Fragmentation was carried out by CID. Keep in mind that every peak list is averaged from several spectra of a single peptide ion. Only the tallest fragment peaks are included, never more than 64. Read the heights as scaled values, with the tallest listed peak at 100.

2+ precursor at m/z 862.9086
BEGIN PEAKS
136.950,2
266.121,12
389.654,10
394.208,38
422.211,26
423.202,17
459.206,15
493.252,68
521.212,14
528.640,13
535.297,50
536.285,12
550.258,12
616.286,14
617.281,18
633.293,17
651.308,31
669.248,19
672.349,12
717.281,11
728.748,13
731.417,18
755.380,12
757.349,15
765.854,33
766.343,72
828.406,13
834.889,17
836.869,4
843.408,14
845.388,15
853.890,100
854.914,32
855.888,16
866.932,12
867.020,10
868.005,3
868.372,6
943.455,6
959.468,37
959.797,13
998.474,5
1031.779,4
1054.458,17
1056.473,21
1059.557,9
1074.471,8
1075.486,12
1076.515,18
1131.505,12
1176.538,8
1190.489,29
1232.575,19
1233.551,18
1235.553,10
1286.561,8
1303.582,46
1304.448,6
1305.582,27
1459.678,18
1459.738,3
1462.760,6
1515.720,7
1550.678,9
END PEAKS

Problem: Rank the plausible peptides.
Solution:
* GHAGVAGTN(deam)GETHFNVR (confidence 0.99)

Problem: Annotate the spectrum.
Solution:
- 535.30: y4
- 672.35: y5 +H
- 959.47: y8 +GET
- 1074.47: y9 +N(deam)
- 1232.58: y11 +GT
- 1303.58: y12 +A
- 1459.68: y14 +GV
- 765.85: y15^2 +A
- 266.12: b3 +GHA
- 422.21: b5 +GV
- 493.25: b6 +A
- 550.26: b7 +G
- 651.31: b8 +T
- 766.34: b9 +N(deam)
- 1190.49: b13
- 1550.68: b16 +FNV
- 755.38: y6-18
- 1056.47: y9-18
- 1286.56: y12-17
- 757.35: y15-17^2
- 633.29: b8-18
- 717.28: b15-18^2
- 853.89: precursor-18^2

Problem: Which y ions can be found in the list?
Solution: y4, y5, y8, y9, y11, y12, y14 and y15.

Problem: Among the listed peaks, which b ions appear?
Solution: b3, b5, b6, b7, b8, b9, b13 and b16.

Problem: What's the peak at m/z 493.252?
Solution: m/z 493.252 is assigned as b6, that is, the first 6 residues (GHAGVA), charge 1+.

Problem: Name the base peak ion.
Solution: m/z 853.890 = precursor-18^2; the whole peptide after loss of water.